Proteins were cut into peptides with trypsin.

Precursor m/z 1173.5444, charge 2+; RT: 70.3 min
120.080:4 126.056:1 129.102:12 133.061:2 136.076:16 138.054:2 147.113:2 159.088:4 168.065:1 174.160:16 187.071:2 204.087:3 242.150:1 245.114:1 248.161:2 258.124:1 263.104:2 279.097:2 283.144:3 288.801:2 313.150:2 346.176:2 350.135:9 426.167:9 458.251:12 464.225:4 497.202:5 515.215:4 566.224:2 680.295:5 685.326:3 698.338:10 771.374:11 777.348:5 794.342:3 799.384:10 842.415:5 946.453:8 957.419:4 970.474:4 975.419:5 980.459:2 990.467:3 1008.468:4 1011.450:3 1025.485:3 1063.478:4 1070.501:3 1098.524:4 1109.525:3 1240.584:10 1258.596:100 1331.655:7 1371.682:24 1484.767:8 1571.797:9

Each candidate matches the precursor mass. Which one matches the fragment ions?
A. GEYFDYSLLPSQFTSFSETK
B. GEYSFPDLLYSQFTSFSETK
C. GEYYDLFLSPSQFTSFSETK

It's A: GEYFDYSLLPSQFTSFSETK.

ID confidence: very high
Peak assignments: 147.113 (y1) | 248.161 (y2) | 698.338 (y6) | 799.384 (y7) | 946.453 (y8) | 1258.596 (y11) | 1371.682 (y12) | 1484.767 (y13) | 1571.797 (y14) | 187.071 (b2) | 350.135 (b3) | 497.202 (b4) | 975.419 (b8) | 129.102 (y1-H2O) | 1240.584 (y11-H2O) | 990.467 (y17-NH3++) | 263.104 (int FD) | 279.097 (int DY) | 313.150 (int PSQ) | 426.167 (int YFD) | 120.080 (imm F) | 136.076 (imm Y)